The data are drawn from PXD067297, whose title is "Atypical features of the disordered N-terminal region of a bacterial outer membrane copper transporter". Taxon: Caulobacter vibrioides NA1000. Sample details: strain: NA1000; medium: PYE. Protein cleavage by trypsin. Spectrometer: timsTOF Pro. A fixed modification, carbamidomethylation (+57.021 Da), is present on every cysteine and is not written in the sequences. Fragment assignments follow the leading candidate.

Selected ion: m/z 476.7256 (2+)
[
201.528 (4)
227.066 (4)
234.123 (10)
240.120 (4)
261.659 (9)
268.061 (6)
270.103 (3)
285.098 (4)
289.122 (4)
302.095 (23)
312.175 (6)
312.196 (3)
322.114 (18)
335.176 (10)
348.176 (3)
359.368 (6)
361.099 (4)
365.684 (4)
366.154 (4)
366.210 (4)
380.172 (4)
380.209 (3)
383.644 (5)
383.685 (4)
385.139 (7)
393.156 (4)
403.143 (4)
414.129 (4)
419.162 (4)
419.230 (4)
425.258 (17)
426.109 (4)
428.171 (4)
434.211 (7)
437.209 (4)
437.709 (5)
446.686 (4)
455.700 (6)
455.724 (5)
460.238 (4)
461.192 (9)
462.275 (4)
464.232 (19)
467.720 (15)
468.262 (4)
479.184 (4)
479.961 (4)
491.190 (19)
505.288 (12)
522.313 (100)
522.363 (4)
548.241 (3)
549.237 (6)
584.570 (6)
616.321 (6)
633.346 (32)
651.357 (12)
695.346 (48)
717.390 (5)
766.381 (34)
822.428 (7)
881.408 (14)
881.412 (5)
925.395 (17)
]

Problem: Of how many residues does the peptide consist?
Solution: 8 residues.

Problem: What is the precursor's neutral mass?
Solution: 951.437 Da, calculated as (m/z − 1.00728) × 2.

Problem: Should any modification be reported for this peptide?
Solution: No, nothing to report.

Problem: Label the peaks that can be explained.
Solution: 261.659 y4^2 | 302.095 b3 | 312.175 y2 | 425.258 y3 | 467.720 parent-18^2 | 505.288 y4-17 | 522.313 y4 | 633.346 y5-18 | 651.357 y5 | 766.381 y6 | 881.412 y7

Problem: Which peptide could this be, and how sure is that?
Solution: ADDEPLHR
How sure: 0.99

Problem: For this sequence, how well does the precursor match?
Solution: The theoretical m/z is 476.7278, which gives an error of -4.6 ppm.